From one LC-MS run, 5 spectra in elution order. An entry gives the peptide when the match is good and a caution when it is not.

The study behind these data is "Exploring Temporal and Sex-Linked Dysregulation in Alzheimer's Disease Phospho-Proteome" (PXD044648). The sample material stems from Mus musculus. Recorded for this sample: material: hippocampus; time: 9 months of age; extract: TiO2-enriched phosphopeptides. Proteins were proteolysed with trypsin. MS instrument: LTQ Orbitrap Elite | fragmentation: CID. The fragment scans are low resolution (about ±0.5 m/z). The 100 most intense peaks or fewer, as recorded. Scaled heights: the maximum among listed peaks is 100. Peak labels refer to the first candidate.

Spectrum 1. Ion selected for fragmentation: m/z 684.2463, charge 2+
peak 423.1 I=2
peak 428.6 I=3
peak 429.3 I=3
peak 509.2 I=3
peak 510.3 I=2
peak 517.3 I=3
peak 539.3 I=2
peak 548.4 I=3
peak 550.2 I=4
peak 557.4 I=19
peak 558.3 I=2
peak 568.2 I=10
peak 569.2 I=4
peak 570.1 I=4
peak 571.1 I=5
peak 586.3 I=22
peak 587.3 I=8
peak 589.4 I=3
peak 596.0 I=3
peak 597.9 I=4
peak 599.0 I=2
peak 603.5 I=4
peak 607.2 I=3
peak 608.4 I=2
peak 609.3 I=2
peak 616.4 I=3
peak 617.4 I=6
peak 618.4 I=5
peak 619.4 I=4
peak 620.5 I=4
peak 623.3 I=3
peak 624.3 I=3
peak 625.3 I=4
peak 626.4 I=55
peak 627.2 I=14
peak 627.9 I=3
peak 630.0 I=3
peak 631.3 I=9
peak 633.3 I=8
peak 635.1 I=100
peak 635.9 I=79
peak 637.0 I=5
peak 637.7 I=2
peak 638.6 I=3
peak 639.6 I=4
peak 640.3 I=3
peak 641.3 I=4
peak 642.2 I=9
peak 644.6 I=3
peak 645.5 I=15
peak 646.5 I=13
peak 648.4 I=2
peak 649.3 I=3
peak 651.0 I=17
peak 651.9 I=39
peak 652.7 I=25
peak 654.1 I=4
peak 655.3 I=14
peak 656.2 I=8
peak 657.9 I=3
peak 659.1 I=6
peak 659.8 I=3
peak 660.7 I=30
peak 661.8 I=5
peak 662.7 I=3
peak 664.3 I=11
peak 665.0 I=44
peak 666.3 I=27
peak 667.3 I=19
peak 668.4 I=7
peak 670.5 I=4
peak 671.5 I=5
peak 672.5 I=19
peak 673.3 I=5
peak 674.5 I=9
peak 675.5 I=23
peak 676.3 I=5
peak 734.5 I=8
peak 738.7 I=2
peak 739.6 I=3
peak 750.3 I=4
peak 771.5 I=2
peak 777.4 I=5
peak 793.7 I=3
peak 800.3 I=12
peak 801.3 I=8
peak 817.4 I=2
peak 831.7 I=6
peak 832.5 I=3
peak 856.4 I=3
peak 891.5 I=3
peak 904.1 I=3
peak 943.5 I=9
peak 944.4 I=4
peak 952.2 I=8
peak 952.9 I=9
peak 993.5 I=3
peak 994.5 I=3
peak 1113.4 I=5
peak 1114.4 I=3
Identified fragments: [(423.1, "y3+ +M[Oxidation]EK"), (633.3, "y5+ +PL"), (800.3, "y6+ +S[Phospho]"), (1113.4, "y9+ +PSE"), (557.4, "y9++"), (568.2, "b5+"), (550.2, "b5-H2O+"), (635.1, "parent-H3PO4++"), (675.5, "parent-H2O++"), (569.2, "b5+ 13C"), (801.3, "y6+ 13C"), (1114.4, "y9+ 13C")]
Peptide: SS[Phospho]PSES[Phospho]PLM[Oxidation]EK
Confidence in the match: likely, 70%
Lower-ranked matches: S[Phospho]SPSES[Phospho]PLM[Oxidation]EK (long shot, 25%)
Observed mass: 1366.478 Da

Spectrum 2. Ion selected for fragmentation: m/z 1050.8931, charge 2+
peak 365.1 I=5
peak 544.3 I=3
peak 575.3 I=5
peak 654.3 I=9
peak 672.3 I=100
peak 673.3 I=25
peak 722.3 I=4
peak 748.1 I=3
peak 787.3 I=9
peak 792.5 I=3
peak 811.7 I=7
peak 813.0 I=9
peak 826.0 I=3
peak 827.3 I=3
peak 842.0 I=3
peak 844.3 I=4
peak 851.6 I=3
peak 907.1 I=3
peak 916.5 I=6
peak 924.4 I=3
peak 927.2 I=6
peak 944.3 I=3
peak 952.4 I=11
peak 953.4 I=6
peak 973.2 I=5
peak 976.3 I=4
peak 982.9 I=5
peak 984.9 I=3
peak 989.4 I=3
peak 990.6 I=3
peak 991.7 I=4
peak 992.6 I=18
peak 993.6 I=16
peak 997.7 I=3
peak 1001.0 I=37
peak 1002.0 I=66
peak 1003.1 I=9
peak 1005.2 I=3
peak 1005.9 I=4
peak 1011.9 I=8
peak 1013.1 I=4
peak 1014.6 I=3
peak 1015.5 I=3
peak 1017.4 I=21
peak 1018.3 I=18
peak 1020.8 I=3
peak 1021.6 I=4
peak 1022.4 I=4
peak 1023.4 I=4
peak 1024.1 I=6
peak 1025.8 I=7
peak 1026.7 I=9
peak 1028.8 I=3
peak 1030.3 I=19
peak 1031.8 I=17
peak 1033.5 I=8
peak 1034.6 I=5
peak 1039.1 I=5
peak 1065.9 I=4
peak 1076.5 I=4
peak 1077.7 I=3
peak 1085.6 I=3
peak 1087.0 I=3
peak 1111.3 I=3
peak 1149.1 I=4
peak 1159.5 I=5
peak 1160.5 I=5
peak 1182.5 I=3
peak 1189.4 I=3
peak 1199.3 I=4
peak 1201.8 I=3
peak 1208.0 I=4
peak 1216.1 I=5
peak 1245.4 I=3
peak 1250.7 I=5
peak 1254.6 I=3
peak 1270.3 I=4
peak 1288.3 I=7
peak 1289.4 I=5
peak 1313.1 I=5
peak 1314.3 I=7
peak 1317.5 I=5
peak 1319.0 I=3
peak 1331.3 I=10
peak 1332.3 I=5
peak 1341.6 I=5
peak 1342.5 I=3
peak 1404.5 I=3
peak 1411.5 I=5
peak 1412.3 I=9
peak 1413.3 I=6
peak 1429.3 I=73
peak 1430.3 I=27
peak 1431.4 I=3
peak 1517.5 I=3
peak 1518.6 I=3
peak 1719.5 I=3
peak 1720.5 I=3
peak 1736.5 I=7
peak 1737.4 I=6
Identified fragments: [(365.1, "y3+ +SMK"), (575.3, "y5+ +PI"), (672.3, "y6+ +P"), (787.3, "y7+ +D"), (1030.3, "y9+ +NE"), (1159.5, "y10+ +E"), (1517.5, "y13+ +NDE"), (813.0, "b6+"), (1314.3, "b10+"), (1429.3, "b11+ +D"), (1736.5, "b14+ +PPI"), (654.3, "y6-H2O+"), (844.3, "b7-H3PO4+"), (973.2, "b8-H3PO4+"), (1331.3, "b11-H3PO4+"), (1412.3, "b11-NH3+"), (1719.5, "b14-NH3+"), (1002.0, "parent-H3PO4++"), (673.3, "y6+ 13C"), (1332.3, "b11-H3PO4+ 13C"), (1413.3, "b11-NH3+ 13C"), (1430.3, "b11+ 13C"), (1720.5, "b14-NH3+ 13C"), (1737.4, "b14+ 13C")]
Peptide: WDS[Phospho]DNDEENEDPPISMK
Confidence in the match: near certain, 99%
Lower-ranked matches: n/a
Observed mass: 2099.772 Da
Order not shown by the fragments: W1-D4, N5-D6, N9-E10, P13-I14, S15-K17

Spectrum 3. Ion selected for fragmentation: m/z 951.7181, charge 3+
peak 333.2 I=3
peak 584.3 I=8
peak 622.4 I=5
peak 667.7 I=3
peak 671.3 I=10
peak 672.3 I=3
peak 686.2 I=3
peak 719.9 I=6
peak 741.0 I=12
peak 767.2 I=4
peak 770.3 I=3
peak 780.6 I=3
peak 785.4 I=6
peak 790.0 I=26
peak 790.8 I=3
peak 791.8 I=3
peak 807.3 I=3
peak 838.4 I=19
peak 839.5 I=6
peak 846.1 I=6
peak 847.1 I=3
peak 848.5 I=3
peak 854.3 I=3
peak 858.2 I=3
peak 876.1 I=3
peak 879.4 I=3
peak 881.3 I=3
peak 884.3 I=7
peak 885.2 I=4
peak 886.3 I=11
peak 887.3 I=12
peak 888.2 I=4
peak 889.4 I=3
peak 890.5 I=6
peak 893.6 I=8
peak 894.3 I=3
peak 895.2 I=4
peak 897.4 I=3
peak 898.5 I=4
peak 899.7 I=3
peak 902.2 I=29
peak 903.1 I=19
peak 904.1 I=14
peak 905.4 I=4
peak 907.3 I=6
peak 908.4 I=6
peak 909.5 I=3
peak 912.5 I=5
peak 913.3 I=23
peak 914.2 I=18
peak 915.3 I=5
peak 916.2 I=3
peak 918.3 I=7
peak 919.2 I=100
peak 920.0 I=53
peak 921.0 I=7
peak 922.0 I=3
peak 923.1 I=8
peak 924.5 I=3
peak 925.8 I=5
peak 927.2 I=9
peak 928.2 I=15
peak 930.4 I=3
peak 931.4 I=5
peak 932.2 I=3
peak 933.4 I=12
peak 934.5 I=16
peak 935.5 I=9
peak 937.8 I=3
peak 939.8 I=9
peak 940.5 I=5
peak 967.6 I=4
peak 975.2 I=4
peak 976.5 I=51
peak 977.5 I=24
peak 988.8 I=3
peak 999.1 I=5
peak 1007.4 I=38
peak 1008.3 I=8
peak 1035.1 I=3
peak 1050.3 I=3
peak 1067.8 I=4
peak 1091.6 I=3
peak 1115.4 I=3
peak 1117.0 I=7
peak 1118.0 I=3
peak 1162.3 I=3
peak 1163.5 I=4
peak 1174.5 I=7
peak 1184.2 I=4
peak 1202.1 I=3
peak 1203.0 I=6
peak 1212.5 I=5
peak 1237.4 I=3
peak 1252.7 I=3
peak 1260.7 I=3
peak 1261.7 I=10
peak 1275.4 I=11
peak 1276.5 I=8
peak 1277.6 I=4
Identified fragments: [(333.2, "y3+ +SAR"), (671.3, "y6+ +PQL"), (838.4, "y7+ +S[Phospho]"), (790.0, "y13++"), (928.2, "y15++ +YI"), (976.5, "y16++ +P"), (902.2, "b9+"), (1162.3, "b11+ +PY"), (1275.4, "b12+ +I"), (741.0, "y13-H3PO4++"), (919.2, "parent-H3PO4+++"), (672.3, "y6+ 13C"), (839.5, "y7+ 13C"), (903.1, "b9+ 13C"), (1276.5, "b12+ 13C")]
Peptide: GPPEGSETM[Oxidation]PYIDES[Phospho]PTMS[Phospho]PQLSAR
Confidence in the match: very likely, 95%
Lower-ranked matches: n/a
Observed mass: 2852.132 Da
Order not shown by the fragments: G1-M9, D13-M18, P20-L22, S23-R25

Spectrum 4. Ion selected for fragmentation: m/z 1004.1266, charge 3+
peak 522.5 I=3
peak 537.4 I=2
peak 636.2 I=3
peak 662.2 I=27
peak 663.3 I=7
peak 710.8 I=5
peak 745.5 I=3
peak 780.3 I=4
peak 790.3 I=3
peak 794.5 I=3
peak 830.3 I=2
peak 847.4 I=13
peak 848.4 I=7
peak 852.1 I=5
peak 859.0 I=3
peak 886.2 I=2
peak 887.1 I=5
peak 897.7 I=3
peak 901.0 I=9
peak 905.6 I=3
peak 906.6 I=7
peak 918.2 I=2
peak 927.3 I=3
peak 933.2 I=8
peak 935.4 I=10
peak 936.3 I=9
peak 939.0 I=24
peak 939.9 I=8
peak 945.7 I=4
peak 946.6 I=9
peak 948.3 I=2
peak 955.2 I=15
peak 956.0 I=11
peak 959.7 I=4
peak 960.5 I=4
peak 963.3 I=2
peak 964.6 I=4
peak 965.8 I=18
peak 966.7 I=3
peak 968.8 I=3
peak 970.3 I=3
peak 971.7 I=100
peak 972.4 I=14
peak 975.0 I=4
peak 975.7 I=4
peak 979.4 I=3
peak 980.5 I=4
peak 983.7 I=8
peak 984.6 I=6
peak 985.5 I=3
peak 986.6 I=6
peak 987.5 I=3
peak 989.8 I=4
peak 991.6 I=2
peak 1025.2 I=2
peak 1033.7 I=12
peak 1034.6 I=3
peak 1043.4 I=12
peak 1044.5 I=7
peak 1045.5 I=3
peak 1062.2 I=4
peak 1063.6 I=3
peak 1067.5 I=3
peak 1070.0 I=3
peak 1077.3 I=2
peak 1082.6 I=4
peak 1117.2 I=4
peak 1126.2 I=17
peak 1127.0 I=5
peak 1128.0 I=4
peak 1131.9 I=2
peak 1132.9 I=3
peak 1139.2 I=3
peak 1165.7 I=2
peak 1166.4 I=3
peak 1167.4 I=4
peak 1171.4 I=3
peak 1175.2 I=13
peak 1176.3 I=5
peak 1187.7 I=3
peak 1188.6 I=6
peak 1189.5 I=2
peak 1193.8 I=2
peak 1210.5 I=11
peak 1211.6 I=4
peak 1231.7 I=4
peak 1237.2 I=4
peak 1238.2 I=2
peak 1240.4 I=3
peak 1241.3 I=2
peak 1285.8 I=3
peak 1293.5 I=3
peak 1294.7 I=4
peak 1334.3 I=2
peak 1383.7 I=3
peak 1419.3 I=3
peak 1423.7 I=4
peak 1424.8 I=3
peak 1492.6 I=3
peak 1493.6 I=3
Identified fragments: [(662.2, "y6+"), (790.3, "y7+ +Q"), (847.4, "y8+ +G"), (946.6, "y9+ +V"), (1043.4, "y10+ +P"), (1210.5, "y11+ +S[Phospho]"), (537.4, "b5+"), (1165.7, "b11+"), (1294.7, "b12+ +E"), (1423.7, "b13+ +E"), (901.0, "b16++ +S[Phospho]PL"), (1175.2, "b21++"), (939.0, "y17-H3PO4++"), (852.1, "b16-H3PO4++"), (935.4, "b17-H3PO4++"), (1033.7, "b19-H3PO4++"), (1062.2, "b20-H3PO4++"), (1126.2, "b21-H3PO4++"), (971.7, "parent-H3PO4+++"), (663.3, "y6+ 13C"), (848.4, "y8+ 13C"), (1044.5, "y10+ 13C"), (1211.6, "y11+ 13C"), (1424.8, "b13+ 13C")]
Peptide: GRIPIVAQNSEEES[Phospho]PLS[Phospho]PVGQPMGMAR
Confidence in the match: near certain, 99%
Lower-ranked matches: n/a
Observed mass: 3009.358 Da
Order not shown by the fragments: G1-I5, V6-E11, S14-L16, P22-R27

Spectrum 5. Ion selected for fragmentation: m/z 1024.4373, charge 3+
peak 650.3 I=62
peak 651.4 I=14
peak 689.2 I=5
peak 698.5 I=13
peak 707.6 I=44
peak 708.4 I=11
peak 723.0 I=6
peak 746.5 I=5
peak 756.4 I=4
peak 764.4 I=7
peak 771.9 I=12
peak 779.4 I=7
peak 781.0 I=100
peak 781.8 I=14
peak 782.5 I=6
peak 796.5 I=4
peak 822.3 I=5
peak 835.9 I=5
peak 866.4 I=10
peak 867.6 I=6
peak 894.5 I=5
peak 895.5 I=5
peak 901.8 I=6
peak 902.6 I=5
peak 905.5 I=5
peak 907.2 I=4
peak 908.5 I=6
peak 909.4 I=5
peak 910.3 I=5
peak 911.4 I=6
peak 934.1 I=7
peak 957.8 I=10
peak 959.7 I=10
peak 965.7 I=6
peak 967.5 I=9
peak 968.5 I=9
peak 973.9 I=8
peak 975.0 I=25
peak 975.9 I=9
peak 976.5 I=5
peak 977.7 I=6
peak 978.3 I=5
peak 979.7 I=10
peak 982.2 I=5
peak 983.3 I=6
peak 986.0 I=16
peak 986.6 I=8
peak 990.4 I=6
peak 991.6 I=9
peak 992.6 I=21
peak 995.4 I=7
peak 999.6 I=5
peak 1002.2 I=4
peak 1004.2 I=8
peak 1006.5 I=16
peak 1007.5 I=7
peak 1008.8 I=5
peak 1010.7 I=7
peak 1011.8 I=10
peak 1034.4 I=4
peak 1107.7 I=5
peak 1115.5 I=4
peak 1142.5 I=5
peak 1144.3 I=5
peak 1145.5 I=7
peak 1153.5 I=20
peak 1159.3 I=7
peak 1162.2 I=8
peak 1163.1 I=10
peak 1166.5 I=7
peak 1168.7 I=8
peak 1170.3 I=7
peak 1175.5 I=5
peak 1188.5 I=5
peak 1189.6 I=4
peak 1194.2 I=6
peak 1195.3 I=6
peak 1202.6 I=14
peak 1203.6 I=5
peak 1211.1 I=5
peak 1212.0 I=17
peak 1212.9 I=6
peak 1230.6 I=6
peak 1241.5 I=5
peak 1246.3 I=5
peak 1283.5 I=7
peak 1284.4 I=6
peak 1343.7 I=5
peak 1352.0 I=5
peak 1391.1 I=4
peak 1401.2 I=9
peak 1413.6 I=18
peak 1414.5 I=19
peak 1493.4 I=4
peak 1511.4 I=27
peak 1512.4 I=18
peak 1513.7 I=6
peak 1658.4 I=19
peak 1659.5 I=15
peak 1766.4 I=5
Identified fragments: [(650.3, "y6+"), (779.4, "y7+ +E"), (866.4, "y8+ +S"), (967.5, "y9+ +T"), (1413.6, "y13+"), (707.6, "y13++"), (1283.5, "b10+"), (1511.4, "b12+ +DI"), (1658.4, "b13+ +F"), (979.7, "b16++ +PSD"), (1212.0, "b20++"), (698.5, "y13-H2O++"), (771.9, "y14-H2O++"), (689.2, "b6-H3PO4+"), (1202.6, "b20-H2O++"), (781.0, "y14++ or b13-H3PO4++"), (651.4, "y6+ 13C"), (867.6, "y8+ 13C"), (1284.4, "b10+ 13C"), (1414.5, "y13+ 13C"), (1512.4, "b12+ 13C"), (1659.5, "b13+ 13C")]
Peptide: KTS[Phospho]FDQDS[Phospho]DVDIFPSDFTSEPPALPR
Confidence in the match: toss-up, 45%
Lower-ranked matches: KT[Phospho]S[Phospho]FDQDSDVDIFPSDFTSEPPALPR (long shot, 30%); KT[Phospho]SFDQDS[Phospho]DVDIFPSDFTSEPPALPR (long shot, 20%)
Observed mass: 3070.290 Da